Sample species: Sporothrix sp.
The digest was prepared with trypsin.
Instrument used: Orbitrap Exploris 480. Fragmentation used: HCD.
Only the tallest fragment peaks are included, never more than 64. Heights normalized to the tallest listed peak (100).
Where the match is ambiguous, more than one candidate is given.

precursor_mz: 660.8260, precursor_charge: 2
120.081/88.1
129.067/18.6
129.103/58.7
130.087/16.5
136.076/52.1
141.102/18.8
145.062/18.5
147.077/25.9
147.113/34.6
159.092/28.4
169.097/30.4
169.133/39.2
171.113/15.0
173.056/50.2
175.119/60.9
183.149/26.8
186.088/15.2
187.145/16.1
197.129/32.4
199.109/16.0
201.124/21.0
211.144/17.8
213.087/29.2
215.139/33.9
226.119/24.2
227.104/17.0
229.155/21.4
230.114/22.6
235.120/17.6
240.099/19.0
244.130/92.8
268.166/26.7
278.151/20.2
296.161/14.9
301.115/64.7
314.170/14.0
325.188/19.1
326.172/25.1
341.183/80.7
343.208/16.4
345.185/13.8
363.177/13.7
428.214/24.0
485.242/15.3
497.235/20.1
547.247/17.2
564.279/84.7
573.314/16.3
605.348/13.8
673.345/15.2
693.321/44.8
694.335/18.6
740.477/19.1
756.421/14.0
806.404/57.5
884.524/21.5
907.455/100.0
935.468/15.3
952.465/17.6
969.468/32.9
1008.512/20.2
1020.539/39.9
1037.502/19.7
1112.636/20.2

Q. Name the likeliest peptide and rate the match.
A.
1. [+43.0058]-EQLTLEPYER (very likely)

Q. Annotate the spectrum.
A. 136.076 -> immonium Y, 145.062 -> a1, 173.056 -> b1, 175.119 -> y1, 301.115 -> b2, 497.235 -> b4-H2O, 547.247 -> y4-NH3, 564.279 -> y4, 693.321 -> y5, 806.404 -> y6, 907.455 -> y7, 1020.539 -> y8

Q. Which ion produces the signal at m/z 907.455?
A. The identity of the m/z 907.455 peak is y7: the last 7 residues (TLEPYER), charge 1+.

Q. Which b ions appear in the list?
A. b1 and b2.